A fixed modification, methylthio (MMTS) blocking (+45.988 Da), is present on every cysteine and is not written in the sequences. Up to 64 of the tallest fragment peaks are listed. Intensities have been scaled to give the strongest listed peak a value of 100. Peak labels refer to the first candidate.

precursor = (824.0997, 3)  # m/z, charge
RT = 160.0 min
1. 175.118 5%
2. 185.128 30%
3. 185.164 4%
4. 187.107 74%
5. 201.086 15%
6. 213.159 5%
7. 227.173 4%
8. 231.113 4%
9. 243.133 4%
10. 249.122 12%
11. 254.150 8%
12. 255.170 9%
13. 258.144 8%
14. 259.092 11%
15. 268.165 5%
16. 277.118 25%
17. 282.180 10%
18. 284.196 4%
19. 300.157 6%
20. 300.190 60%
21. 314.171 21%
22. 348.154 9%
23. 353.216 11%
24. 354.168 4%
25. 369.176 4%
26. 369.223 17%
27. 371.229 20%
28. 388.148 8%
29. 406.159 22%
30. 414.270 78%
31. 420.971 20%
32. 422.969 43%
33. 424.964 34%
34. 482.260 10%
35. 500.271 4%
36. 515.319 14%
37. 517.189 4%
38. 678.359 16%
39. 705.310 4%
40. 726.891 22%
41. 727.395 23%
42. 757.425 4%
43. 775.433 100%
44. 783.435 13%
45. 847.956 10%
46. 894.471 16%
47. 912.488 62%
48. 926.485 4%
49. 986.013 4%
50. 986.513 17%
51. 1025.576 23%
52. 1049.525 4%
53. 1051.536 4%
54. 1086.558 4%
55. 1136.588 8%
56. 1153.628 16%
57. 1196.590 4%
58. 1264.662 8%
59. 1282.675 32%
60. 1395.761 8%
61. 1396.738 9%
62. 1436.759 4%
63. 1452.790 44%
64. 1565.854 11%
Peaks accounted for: 414.270 = y_4 | 515.319 = y_5 | 775.433 = y_7 | 912.488 = y_8 | 1025.576 = y_9 | 1153.628 = y_10 | 1282.675 = y_11 | 1395.761 = y_12 | 1452.790 = y_13 | 726.891 = y_13 2+ | 1565.854 = y_14 | 783.435 = y_14 2+ | 847.956 = y_15 2+ | 986.013 = y_17 2+ | 187.107 = b_2 | 300.190 = b_3 | 371.229 = b_4 | 500.271 = b_5 | 757.425 = y_7-H2O | 894.471 = y_8-H2O | 1264.662 = y_11-H2O | 282.180 = b_3-H2O | 353.216 = b_4-H2O | 482.260 = b_5-H2O | 185.128 = int. LA | 185.164 = int. VL-CO | 201.086 = int. AE | 213.159 = int. VL | 243.133 = int. EL | 249.122 = int. EF-CO | 259.092 = int. EE | 268.165 = int. PGL | 277.118 = int. EF | 284.196 = int. VLA | 300.157 = int. ELG | 314.171 = int. LAE | 348.154 = int. AEF | 388.148 = int. EFE-H2O | 406.159 = int. EFE | 727.395 = y_13 2+ M+1
Best hit: SVLAEFEELGIEQIHPYTPGLK
Assignment confidence: 99%
Modifications: none | Theoretical neutral mass: 2469.2791 Da | Mass error: -0.8 ppm | Explained intensity: 78% | Protein match: 1,3-beta-glucan synthase component GSC2 (GSC2, P40989) | Position in protein: 1136-1157 | Observed mass: 2469.277 Da | Order not fixed by the main ion series: S1-V2, F6-E7, P16-Y17, P19-K22

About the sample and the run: The sample analysed here came from Saccharomyces cerevisiae. Sample conditions: material: whole cell lysate, affinity pulldown eluate; medium: YPD; time: mid-exponential phase. Digested with trypsin. Analysis was carried out on Q Exactive.